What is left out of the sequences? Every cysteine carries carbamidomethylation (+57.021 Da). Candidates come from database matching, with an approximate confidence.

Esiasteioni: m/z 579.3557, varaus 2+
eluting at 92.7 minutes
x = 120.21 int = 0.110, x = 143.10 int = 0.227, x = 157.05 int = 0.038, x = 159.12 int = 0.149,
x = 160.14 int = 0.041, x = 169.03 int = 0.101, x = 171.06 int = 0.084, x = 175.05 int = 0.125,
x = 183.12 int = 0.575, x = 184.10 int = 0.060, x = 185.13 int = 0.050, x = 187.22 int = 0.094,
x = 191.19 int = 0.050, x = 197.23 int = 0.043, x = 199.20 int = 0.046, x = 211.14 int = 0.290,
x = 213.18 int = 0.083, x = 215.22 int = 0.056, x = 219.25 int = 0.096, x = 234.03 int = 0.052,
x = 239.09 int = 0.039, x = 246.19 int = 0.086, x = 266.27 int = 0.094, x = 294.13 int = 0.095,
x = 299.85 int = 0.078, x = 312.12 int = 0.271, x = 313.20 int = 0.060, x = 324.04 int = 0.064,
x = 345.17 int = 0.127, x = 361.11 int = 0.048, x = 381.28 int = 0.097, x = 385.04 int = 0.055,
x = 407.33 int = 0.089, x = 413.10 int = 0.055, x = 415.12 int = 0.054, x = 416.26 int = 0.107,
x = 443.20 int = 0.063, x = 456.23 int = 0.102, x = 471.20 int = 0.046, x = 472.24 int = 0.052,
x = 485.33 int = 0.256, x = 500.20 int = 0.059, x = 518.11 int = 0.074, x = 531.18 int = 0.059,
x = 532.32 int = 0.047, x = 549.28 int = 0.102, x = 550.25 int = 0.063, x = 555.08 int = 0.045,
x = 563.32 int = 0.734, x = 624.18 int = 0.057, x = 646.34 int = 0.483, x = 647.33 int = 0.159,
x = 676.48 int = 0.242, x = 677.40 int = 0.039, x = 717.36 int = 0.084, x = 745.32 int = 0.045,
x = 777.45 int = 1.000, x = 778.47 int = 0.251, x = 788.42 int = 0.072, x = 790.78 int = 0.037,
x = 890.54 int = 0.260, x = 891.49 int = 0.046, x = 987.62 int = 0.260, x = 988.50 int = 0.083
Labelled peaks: y1 175.05 | y2 246.19 | y3 345.17 | y4 416.26 | y5 563.32 | y6 676.48 | y7 777.45 | y8 890.54 | y9 987.62 | b2 171.06 | b4 381.28 | y1-H2O 157.05 | y9-H2O++ 485.33 | a2 143.10 | imm(F) 120.21 | y6 isotope 677.40 | y7 isotope 778.47 | y8 isotope 891.49 | y9 isotope 988.50
Potential peptides:
* GIPLTIFAVAR - almost certain
Mods: none
Theoretical neutral mass: 1156.6968 Da
Precursor error: +0.0 ppm
Explained intensity: 48%
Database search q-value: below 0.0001
From protein: Polysaccharide deacetylase family protein (MSMEG_5728, A0R473)
Protein positions: 91-101
Observed mass: 1156.697 Da
Stretches of unproven order: G1-I2

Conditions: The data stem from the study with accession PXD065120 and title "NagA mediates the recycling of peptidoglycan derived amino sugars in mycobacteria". This one is from Mycolicibacterium smegmatis. Recorded for this sample: material: whole cells; medium: Middlebrook 7H9; time: mid-exponential phase (OD600 0.8); genotype: nagA deletion mutant. Digestion enzyme: trypsin. The instrument in this experiment was Orbitrap Fusion. The fragment scans are low resolution (about ±0.5 m/z).